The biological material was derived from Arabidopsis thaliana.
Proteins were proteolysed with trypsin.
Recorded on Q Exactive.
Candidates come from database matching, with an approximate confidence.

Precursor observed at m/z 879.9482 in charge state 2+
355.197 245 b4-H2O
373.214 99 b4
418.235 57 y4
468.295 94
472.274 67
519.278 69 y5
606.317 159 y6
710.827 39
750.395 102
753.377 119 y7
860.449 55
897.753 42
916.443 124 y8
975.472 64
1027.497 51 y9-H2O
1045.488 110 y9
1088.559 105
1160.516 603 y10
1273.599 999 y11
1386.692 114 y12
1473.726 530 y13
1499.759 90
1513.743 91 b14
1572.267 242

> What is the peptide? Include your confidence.
SVVSIIDEYFSTGDVK - high, 99%

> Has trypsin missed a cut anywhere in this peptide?
No site was missed.

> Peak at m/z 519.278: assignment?
The peak at m/z 519.278 comes from y5, that is, the last 5 residues (TGDVK), charge 1+.